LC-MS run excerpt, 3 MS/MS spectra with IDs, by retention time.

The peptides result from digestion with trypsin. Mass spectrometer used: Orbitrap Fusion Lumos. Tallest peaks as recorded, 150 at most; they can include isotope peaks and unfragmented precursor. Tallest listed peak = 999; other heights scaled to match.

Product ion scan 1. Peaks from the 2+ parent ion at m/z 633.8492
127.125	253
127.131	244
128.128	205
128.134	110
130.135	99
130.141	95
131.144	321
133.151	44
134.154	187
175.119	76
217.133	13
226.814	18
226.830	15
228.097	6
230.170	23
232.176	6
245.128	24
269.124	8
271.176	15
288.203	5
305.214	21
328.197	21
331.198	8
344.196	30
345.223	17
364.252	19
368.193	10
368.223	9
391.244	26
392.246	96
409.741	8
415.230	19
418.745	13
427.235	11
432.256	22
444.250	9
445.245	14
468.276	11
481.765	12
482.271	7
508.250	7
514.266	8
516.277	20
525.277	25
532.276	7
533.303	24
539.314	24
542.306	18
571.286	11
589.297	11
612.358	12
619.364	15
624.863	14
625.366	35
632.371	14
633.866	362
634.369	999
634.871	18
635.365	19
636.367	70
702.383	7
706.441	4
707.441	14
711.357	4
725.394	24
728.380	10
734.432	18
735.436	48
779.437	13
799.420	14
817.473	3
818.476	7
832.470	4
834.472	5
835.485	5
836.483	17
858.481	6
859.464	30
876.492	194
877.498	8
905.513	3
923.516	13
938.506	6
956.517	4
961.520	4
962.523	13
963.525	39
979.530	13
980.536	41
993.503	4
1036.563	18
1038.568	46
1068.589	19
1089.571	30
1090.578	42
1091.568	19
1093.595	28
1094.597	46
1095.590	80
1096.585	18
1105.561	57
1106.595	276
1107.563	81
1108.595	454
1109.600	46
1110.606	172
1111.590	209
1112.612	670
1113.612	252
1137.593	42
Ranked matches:
1) (+304.21)-YAWPGNVR [highly likely, 90%]
Error: -0.2 ppm
Neutral mass: 1265.684 Da
Annotated peaks: reporter at 127.125 | reporter at 127.131 | reporter at 128.128 | reporter at 128.134 | reporter at 130.135 | reporter at 130.141 | reporter at 131.144 | reporter at 133.151 | reporter at 134.154 | y1 at 175.119 | intact tag at 305.214 | b1 at 468.276 | y5-17 at 525.277 | b2 at 539.314 | y5 at 542.306 | y6-17 at 711.357 | b3 at 725.394 | y6 at 728.380 | y7 at 799.420 | b6 at 993.503
Likely co-fragmented peptide: (+304.21)-SPFVTSGIR, 2+, precursor 634.37. Ions: y2 at 288.203 | y3 at 345.223 | y4 at 432.256 | y5 at 533.303 | y6 at 632.371 | b3 at 636.367 | b4 at 735.436 | y7 at 779.437 | b5 at 836.483 | y8 at 876.492 | b6 at 923.516 | b7 at 980.536

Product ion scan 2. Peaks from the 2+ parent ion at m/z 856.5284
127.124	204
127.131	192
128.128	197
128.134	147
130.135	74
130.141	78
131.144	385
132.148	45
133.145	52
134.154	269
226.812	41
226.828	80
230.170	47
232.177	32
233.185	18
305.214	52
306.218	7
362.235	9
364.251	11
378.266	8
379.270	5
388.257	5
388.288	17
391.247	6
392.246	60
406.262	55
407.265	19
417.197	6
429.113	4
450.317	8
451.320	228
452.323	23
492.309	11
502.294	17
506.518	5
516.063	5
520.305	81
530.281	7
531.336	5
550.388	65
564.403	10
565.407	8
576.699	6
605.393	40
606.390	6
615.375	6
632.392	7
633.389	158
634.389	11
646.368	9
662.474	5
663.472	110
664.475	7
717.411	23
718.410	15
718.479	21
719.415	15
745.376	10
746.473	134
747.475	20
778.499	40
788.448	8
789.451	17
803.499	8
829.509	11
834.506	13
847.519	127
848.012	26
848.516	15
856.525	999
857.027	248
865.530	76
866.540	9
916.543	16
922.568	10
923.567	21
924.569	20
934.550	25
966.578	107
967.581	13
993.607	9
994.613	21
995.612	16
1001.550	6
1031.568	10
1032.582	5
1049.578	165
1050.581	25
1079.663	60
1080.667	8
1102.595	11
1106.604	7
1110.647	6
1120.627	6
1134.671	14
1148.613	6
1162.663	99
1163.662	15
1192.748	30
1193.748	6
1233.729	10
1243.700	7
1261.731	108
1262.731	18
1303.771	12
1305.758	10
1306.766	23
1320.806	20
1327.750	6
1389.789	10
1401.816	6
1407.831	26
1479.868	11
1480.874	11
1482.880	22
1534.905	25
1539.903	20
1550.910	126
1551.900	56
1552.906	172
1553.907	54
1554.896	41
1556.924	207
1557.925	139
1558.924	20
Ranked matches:
1) (+304.21)-SQLLTSDLVK(+304.21) [almost certain, 99%]
Error: +2.7 ppm
Neutral mass: 1711.042 Da
Annotated peaks: reporter at 127.124 | reporter at 127.131 | reporter at 128.128 | reporter at 128.134 | reporter at 130.135 | reporter at 130.141 | reporter at 131.144 | reporter at 132.148 | reporter at 133.145 | reporter at 134.154 | intact tag at 305.214 | intact tag iso1 at 306.218 | a1 at 364.251 | b1 at 392.246 | LTSD internal at 417.197 | y1 at 451.320 | y1 iso1 at 452.323 | a2 at 492.309 | b2-18 at 502.294 | b2 at 520.305 | y2 at 550.388 | a3 at 605.393 | b3-18 at 615.375 | b3 at 633.389 | b3 iso1 at 634.389 | y3 at 663.472 | y3 iso1 at 664.475 | a4 at 718.479 | b4 at 746.473 | b4 iso1 at 747.475 | y4 at 778.499 | b5-18 at 829.509 | b5 at 847.519 | b5 iso1 at 848.516 | p^2+ at 856.525 | p^2+ iso1 at 857.027 | y5 at 865.530 | y5 iso1 at 866.540 | b6-18 at 916.543 | b6 at 934.550 | y6 at 966.578 | y6 iso1 at 967.581 | b7-18 at 1031.568 | b7 at 1049.578 | b7 iso1 at 1050.581 | y7 at 1079.663 | y7 iso1 at 1080.667 | a8 at 1134.671 | b8 at 1162.663 | b8 iso1 at 1163.662 | y8 at 1192.748 | y8 iso1 at 1193.748 | a9 at 1233.729 | b9 at 1261.731 | b9 iso1 at 1262.731 | y9-17 at 1303.771 | y9 at 1320.806
Likely co-fragmented peptide: (+304.21)-TPVDAPNFLK(+304.21), 2+, precursor 855.51. Ions: y2 at 564.403 | b4 at 717.411 | b5 at 788.448 | y5 at 922.568 | y6 at 993.607

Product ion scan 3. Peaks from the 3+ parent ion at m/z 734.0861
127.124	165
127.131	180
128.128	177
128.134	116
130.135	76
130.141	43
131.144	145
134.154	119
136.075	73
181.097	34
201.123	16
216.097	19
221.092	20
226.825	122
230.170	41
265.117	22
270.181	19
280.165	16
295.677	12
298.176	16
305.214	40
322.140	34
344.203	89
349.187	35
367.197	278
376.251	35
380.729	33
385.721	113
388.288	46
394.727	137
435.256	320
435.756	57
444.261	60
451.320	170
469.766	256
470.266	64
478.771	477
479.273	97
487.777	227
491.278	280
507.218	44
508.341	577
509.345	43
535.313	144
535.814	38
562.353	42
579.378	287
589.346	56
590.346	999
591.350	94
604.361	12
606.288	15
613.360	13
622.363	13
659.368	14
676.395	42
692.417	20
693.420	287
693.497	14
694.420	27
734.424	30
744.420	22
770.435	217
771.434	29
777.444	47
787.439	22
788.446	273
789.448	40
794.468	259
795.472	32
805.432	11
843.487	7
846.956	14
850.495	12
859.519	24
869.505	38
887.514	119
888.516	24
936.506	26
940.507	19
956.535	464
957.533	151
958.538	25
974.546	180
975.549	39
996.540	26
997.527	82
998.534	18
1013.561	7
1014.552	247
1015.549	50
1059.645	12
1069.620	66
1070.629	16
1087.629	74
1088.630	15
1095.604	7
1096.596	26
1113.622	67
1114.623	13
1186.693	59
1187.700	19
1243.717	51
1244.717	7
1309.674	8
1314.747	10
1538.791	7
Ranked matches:
1) (+304.21)-ADVPTVSLVGYTNAGK(+304.21) [almost certain, 99%]
Error: -1.4 ppm
Neutral mass: 2199.236 Da
Annotated peaks: reporter at 127.124 | reporter at 127.131 | reporter at 128.128 | reporter at 128.134 | reporter at 130.135 | reporter at 130.141 | reporter at 131.144 | reporter at 134.154 | immonium Y at 136.075 | TV internal at 201.123 | TN internal at 216.097 | GY internal at 221.092 | YT internal at 265.117 | LVG internal at 270.181 | VPT-18 internal at 280.165 | VPT internal at 298.176 | intact tag at 305.214 | GYT internal at 322.140 | b1 at 376.251 | y1 at 451.320 | b2 at 491.278 | y2 at 508.341 | y2 iso1 at 509.345 | a3 at 562.353 | y3 at 579.378 | b3 at 590.346 | b3 iso1 at 591.350 | y4-17 at 676.395 | y4 at 693.420 | y4 iso1 at 694.420 | b5-18 at 770.435 | b5-18 iso1 at 771.434 | y5-17 at 777.444 | b5 at 788.446 | b5 iso1 at 789.448 | y5 at 794.468 | y5 iso1 at 795.472 | a6 at 859.519 | b6-18 at 869.505 | b6 at 887.514 | b6 iso1 at 888.516 | y6-17 at 940.507 | b7-18 at 956.535 | b7-18 iso1 at 957.533 | b7-18 iso2 at 958.538 | b7 at 974.546 | b7 iso1 at 975.549 | y7-18 at 996.540 | y7-17 at 997.527 | y7-17 iso1 at 998.534 | y7 at 1014.552 | y7 iso1 at 1015.549 | b8-18 at 1069.620 | b8-18 iso1 at 1070.629 | b8 at 1087.629 | b8 iso1 at 1088.630 | y8-18 at 1095.604 | y8-17 at 1096.596 | y8 at 1113.622 | y8 iso1 at 1114.623 | b9 at 1186.693 | b9 iso1 at 1187.700 | b10 at 1243.717 | b10 iso1 at 1244.717